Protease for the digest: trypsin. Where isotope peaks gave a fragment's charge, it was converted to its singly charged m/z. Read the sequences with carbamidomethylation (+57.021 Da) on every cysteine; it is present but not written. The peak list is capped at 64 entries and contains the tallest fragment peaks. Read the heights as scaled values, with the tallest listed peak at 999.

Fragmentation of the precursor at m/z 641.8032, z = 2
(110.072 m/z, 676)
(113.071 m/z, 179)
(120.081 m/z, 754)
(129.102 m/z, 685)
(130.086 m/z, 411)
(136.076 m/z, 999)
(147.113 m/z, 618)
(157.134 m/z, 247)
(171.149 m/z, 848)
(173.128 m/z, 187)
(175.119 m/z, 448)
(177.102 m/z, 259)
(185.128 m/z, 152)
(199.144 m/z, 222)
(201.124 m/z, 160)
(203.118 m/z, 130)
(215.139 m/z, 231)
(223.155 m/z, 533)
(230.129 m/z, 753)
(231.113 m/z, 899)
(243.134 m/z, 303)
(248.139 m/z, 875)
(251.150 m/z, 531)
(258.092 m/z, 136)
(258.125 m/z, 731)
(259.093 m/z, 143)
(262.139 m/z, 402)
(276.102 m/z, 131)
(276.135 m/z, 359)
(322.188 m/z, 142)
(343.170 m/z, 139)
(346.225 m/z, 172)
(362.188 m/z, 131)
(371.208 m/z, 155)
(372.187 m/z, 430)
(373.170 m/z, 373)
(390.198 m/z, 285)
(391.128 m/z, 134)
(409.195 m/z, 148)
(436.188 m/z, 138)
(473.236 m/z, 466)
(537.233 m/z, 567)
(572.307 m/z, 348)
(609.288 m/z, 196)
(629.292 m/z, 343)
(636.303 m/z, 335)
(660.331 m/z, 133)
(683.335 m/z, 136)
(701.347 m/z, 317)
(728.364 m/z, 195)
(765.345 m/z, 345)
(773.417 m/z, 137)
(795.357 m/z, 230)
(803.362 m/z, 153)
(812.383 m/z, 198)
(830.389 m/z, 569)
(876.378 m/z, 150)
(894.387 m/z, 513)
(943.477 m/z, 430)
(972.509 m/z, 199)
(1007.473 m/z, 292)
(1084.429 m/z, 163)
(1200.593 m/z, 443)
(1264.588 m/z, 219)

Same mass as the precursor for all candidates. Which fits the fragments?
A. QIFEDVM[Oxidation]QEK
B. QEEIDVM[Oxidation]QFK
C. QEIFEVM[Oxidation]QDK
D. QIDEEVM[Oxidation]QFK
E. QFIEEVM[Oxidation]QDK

QFIEEVM[Oxidation]QDK (E).

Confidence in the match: 0.99
Peak labels: Imm-F = 120.081 | y_1-H2O = 129.102 | y_1-NH3 = 130.086 | y_1 = 147.113 | a_2 = 248.139 | b_2-H2O = 258.125 | y_2 = 262.139 | b_2 = 276.135 | b_3-H2O = 371.208 | b_3-NH3 = 372.187 | y_3-NH3 = 373.170 | y_3 = 390.198 | internal M[Oxidation]QD = 391.128 | y_4-CH4SO = 473.236 | y_4 = 537.233 | y_5-CH4SO = 572.307 | b_5-H2O = 629.292 | y_5 = 636.303 | y_6-CH4SO = 701.347 | b_6-H2O = 728.364 | y_6 = 765.345 | y_7-CH4SO = 830.389 | b_7-NH3 = 876.378 | y_7 = 894.387 | y_8-CH4SO = 943.477 | y_8 = 1007.473